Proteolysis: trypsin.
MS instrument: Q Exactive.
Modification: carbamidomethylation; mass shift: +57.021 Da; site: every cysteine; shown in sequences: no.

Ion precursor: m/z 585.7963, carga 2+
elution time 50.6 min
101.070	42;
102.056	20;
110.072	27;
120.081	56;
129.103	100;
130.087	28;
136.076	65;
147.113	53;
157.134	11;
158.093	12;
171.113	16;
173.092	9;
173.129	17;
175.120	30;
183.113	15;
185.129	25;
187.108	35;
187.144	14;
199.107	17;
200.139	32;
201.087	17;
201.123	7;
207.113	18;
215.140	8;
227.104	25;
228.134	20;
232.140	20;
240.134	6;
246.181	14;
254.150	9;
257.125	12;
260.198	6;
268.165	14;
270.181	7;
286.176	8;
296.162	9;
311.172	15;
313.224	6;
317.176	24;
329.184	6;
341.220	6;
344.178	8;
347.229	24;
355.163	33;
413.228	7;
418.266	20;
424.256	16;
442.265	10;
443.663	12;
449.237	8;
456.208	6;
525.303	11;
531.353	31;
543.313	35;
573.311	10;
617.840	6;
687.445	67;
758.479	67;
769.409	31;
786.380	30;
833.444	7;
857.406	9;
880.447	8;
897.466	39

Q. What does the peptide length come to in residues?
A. Number of residues: 10.

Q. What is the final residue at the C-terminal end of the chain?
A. Arginine (R).

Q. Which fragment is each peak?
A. 175.12 y1 +R | 232.14 y2 +G | 786.38 y6 | 857.41 y7 +A | 201.09 b2 +EA | 158.09 y1-NH3 | 296.16 b3-H2O | 102.06 a1 | 173.09 a2 | 286.18 a3 | 136.08 imm(Y)

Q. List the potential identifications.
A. EALAYYLDGR 98%
Probable co-eluting peptide: AKIETPEQVAGVIATVK, 3+, precursor 585.34. Ions: 147.11 y1 | 200.14 b2 | 246.18 y2 | 313.22 b3 | 347.23 y3 | 418.27 y4 | 442.27 b4 | 531.35 y5 | 543.31 b5 | 687.45 y7 | 758.48 y8 | 769.41 b7 | 897.47 b8